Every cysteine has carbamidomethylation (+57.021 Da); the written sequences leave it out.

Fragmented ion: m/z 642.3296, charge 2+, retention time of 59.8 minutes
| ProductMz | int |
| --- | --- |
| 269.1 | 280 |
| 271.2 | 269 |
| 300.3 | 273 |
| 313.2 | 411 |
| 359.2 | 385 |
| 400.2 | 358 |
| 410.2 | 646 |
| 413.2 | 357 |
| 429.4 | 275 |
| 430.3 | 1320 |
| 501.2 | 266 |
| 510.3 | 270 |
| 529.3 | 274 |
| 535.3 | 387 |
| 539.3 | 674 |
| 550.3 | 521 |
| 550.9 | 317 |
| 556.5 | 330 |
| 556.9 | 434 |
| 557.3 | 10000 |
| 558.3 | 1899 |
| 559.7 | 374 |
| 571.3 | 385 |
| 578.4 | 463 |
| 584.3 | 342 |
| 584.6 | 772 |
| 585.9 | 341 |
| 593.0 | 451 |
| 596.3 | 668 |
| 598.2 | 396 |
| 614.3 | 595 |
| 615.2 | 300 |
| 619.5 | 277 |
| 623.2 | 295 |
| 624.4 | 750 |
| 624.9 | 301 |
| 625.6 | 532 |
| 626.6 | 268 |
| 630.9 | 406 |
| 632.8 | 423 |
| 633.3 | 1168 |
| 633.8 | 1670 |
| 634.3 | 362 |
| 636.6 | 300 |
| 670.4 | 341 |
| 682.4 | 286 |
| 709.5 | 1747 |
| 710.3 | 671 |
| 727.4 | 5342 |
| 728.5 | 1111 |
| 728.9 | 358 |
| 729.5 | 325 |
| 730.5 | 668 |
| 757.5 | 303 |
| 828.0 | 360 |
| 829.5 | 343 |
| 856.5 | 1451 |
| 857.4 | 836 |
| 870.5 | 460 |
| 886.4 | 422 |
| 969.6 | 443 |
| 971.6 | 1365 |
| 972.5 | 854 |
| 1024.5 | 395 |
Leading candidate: EGGAIEGIPTSPR (99%)
Modified residues: none; Molecular formula: C54H90N16O20; Precursor error: -5.5 ppm; Intensity explained: 51%; Bond coverage: 5 of 12; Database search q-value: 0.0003
Peak annotations:
| m/z | ion |
|---|---|
| 359.2 | y3 |
| 400.2 | a5 |
| 410.2 | b5-H2O |
| 529.3 | a6 |
| 557.3 | y5 or b6 |
| 596.3 | b7-H2O |
| 614.3 | b7 |
| 615.2 | b7 M+1 |
| 633.3 | prec-H2O++ |
| 670.4 | y6 |
| 709.5 | y7-H2O or b8-H2O |
| 727.4 | y7 |
| 728.5 | y7 M+1 |
| 856.5 | y8 |
| 857.4 | y8 M+1 |
| 969.6 | y9 |

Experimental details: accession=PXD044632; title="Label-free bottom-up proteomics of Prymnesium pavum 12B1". The specimen is from Prymnesium parvum. Protein cleavage by trypsin. Peptides were fragmented with CID and the spectra were recorded on Orbitrap Fusion. The fragment scans are low resolution (about ±0.5 m/z).